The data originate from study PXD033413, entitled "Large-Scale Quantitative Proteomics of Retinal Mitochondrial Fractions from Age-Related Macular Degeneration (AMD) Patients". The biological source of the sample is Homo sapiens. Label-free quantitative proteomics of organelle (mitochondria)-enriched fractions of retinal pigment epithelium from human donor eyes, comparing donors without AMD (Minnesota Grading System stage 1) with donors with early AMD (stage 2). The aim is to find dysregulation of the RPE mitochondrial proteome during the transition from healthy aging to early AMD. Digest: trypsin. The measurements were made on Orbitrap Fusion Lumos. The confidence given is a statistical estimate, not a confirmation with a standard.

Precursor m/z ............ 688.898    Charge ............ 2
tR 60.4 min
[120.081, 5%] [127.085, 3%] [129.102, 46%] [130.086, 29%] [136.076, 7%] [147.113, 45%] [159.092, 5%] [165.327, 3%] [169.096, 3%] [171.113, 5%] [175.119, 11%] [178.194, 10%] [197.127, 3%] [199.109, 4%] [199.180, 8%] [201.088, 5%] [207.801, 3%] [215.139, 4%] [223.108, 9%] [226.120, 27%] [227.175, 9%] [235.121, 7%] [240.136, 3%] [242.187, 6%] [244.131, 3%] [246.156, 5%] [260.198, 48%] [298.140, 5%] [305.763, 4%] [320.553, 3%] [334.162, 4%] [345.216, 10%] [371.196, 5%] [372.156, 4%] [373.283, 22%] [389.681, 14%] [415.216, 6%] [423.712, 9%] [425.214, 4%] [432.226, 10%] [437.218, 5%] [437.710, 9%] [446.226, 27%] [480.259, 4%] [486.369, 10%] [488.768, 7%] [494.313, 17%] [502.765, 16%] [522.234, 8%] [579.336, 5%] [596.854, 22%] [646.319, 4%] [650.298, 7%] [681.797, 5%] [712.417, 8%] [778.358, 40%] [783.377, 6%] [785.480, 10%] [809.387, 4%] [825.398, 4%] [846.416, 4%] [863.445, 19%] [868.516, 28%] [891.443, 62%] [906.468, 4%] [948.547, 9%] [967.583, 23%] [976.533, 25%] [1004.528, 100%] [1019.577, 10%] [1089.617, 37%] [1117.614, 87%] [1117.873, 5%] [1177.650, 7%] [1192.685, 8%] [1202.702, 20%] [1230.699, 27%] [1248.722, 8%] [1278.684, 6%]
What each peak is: 1004.528 b8, 1117.614 b9, 891.443 b7, 260.198 y2, 129.102 y1-H2O, 147.113 y1, 778.358 b6, 1089.617 a9, 130.086 y1-NH3, 1230.699 b10, 446.226 b7 2+, 976.533 a8, 373.283 y3, 1202.702 a10, 863.445 a7, 502.765 b8 2+, 389.681 b6 2+, 486.369 y4, 437.710 b7-NH3 2+, 223.108 a2, 227.175 internal LL, 522.234 b4, 136.076 Imm-Y, 650.298 b5, 242.187 y2-H2O, 437.218 b7-H2O 2+, 372.156 internal DQQ
Interpretation: SYRDQQLLLLK
Confidence: very high, 99%
Molecular formula: C62H105N17O18 | Calculated mass: 1375.7823 Da | Share of listed intensity explained: 66% | Bonds covered: 7 of 10 | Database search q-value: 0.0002 | Protein's organism: Homo sapiens | Observed mass: 1375.781 Da | Residues whose order the peaks leave open: S1-D4